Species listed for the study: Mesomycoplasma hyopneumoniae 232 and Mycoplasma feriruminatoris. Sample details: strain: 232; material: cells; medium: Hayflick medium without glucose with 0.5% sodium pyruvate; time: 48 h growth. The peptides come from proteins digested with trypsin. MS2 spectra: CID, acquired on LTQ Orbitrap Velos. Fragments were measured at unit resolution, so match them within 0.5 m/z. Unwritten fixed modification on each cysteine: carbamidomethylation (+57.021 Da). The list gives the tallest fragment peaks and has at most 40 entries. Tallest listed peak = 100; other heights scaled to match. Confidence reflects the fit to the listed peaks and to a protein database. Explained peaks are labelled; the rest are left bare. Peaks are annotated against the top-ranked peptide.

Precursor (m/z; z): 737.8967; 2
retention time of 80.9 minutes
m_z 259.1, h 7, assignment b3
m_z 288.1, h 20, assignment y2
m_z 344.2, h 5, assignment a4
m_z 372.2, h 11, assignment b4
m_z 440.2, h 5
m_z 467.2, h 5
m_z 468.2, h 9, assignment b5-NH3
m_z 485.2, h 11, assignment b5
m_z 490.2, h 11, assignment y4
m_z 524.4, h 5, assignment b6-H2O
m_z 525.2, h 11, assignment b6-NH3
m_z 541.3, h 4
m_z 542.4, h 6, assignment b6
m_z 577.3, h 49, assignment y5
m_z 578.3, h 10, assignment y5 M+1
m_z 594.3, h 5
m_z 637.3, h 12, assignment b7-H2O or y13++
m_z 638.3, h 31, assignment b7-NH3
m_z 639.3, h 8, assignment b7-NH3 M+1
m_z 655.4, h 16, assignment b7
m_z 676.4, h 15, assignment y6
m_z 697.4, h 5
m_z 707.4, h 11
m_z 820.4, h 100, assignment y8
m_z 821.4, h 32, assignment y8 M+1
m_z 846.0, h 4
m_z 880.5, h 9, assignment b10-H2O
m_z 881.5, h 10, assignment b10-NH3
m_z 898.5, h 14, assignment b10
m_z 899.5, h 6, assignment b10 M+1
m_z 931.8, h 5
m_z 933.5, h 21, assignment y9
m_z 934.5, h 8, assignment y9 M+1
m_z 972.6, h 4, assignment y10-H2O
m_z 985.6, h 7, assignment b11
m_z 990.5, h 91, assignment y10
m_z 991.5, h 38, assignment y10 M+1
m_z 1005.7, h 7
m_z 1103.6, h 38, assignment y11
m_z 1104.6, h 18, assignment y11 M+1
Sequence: NSGLLGLSGVSSDLR [0.99]
Modifications: none
Monoisotopic mass: 1473.7787 Da
Error: +0.1 ppm
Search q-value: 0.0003
Protein: Acetate kinase (ackA, Q600F0)
Position in protein: 268-282
Organism: Mesomycoplasma hyopneumoniae
Stretches of unproven order: N1-G3, S8-G9, S12-D13, L14-R15